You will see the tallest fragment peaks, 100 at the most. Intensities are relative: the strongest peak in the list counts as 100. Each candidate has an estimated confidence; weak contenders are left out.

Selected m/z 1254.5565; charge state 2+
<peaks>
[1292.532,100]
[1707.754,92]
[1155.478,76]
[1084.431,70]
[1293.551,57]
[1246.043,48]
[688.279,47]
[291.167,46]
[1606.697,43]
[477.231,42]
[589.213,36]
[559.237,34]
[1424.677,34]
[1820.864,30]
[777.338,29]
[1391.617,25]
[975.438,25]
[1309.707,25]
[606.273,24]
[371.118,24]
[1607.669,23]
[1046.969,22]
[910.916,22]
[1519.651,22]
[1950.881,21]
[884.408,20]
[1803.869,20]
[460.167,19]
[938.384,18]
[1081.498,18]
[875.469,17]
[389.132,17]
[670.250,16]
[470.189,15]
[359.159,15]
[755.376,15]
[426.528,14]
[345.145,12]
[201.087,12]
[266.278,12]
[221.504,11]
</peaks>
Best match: VDDSAAEITSQVHAFC[+57.0215]GNEGESGK (confident)
Modified residues: carbamidomethylation on C16
Mass error: +4.5 ppm
Share of listed intensity explained: 68%
Cleavages seen: 13 of 23
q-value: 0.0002
Source protein: Inter-alpha-trypsin inhibitor heavy chain H4-like isoform X1 (LOC113522488, A0A6J3CFW0)
Measured neutral mass: 2507.098 Da
Residues the ladder does not order: V1-A6, F15-C16, G17-N18, G20-E21, S22-K24
Fragment matches: y12 at 1292.532, y16 at 1707.754, y11 at 1155.478, y10 at 1084.431, precursor-NH3++ at 1246.043, b7 at 688.279, y3 at 291.167, y15 at 1606.697, y5 at 477.231, b6 at 559.237, b14 at 1424.677, y8 at 777.338, y13 at 1391.617, y18++ at 975.438, y6 at 606.273, y17++ at 910.916, y14 at 1519.651, b9-H2O at 884.408, DDSA internal at 389.132, b5-H2O at 470.189, SAAE internal at 359.159, AE internal at 201.087

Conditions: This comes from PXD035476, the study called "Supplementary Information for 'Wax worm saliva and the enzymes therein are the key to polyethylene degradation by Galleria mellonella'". The sample was prepared from Galleria mellonella. Conditions of this sample: material: saliva; time: larva; medium: beeswax. Protease used: trypsin. Spectra from Q Exactive HF.